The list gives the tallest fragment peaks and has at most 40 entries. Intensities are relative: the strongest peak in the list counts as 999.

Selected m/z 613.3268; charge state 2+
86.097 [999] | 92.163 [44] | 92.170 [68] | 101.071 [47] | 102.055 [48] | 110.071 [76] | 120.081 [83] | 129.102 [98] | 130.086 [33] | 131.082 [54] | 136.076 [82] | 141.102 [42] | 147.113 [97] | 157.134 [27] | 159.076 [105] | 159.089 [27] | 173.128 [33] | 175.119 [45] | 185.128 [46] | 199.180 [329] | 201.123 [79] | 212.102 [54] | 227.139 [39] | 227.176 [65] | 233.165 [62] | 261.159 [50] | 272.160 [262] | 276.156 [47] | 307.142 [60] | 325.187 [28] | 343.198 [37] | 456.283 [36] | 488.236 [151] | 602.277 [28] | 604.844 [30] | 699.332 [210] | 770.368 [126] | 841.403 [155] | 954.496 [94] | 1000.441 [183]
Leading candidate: SAILAAPNPDEK (99%)
Mods: none
Chemical formula: C53H88N14O19
Monoisotopic mass: 1224.6350 Da
Bond coverage: 9 of 11
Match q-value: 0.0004
Source protein: Syntaxin-1B (Stx1b, P61264)
Protein positions: 58-69
Cleavage: one end was not made by the enzyme
Order taken from the database: S1-A2, P9-D10
Ions assigned:
Imm-L/I 86.097
Imm-E 102.055
y1-H2O 129.102
y1-NH3 130.086
a2 131.082
y1 147.113
internal AI-CO 157.134
b2 159.076
internal AI 185.128
internal IL-CO 199.180
internal PN 212.102
internal IL 227.176
b3 272.160
y2 276.156
b5 456.283
y4 488.236
y5 602.277
y6 699.332
y7 770.368
y8 841.403
y9 954.496

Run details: The sample was taken from Mus musculus. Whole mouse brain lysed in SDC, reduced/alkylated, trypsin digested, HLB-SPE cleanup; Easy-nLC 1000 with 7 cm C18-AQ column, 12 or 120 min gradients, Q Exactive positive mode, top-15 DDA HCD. Sample conditions: material: brain tryptic digest; dose: 100 ng peptide injected. Enzyme used for proteolysis: trypsin. Instrument: Q Exactive; fragmentation: HCD.